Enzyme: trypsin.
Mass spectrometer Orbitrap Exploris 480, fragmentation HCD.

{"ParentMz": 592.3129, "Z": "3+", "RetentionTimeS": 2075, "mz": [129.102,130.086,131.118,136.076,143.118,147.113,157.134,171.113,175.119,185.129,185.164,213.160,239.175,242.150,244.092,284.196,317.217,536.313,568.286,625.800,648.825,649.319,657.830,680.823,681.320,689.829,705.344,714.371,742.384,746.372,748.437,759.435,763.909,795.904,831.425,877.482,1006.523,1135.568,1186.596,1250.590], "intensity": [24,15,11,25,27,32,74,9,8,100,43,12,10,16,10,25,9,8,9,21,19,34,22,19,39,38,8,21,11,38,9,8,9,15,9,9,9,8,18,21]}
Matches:
1. LAVIQDEEEAK(me)AM(ox)GIK [85%]
2. something unlisted [15%]
Modifications: methylation on K11 and oxidation on M13; Monoisotopic mass: 1773.9183 Da; Mass error: -0.8 ppm; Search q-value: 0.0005; Order not shown by the fragments: A10-M13, G14-I15
Peak labels:
| m/z | ion |
|---|---|
| 129.102 | y(1)-H2O |
| 130.086 | y(1)-NH3 |
| 143.118 | internal AV-CO |
| 147.113 | y(1) |
| 157.134 | a(2) |
| 171.113 | internal AV |
| 185.129 | b(2) |
| 185.164 | internal VI-CO |
| 213.160 | internal VI |
| 242.150 | internal IQ |
| 244.092 | internal QD |
| 284.196 | b(3) |
| 317.217 | y(3) |
| 568.286 | y(10) 2+ |
| 625.800 | y(11) 2+ |
| 657.830 | y(12)-CH4SO 2+ |
| 680.823 | y(12)-H2O 2+ |
| 681.320 | y(12)-NH3 2+ |
| 689.829 | y(12) 2+ |
| 714.371 | y(13)-CH4SO 2+ |
| 746.372 | y(13) 2+ |
| 748.437 | y(7) |
| 763.909 | y(14)-CH4SO 2+ |
| 795.904 | y(14) 2+ |
| 831.425 | y(15) 2+ |
| 877.482 | y(8) |
| 1006.523 | y(9) |
| 1135.568 | y(10) |
| 1186.596 | y(11)-CH4SO |
| 1250.590 | y(11) |